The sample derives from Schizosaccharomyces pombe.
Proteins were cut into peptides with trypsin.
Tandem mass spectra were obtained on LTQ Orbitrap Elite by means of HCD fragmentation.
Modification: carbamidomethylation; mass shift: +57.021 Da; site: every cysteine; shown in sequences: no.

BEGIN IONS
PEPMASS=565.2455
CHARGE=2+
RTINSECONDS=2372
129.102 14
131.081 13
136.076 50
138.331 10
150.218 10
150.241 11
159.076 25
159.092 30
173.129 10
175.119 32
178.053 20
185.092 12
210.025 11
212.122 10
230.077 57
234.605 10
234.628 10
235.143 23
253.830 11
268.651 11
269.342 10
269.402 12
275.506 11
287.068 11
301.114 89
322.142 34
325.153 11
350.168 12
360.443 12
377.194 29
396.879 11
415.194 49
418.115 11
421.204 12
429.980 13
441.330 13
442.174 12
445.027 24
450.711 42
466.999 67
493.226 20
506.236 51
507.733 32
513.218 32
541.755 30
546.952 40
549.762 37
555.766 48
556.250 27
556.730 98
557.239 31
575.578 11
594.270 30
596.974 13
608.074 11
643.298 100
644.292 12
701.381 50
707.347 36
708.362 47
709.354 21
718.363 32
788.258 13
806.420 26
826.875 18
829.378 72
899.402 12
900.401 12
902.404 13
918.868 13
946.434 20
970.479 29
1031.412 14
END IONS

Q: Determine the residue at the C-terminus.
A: That is arginine (R).

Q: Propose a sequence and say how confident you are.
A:
#1 DNAWHEMAR (99%)

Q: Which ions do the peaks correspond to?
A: y1 +R (175.119), y3 +MA (377.194), y4 +E (506.236), y5 +H (643.298), y6 +W (829.378), y6²⁺ (415.194), y7²⁺ +A (450.711), y8²⁺ +N (507.733), b2 +DN (230.077), b3 +A (301.114), prec-NH3²⁺ (556.730), imm. W (159.092)

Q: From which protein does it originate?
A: Elongator complex protein 2 (elp2, O94533), residues 403 to 411.

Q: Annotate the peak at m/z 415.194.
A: m/z 415.194: y6²⁺, the last 6 residues (WHEMAR), charge 2+.

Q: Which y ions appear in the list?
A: y1, y3, y4, y5, y6, y7 and y8.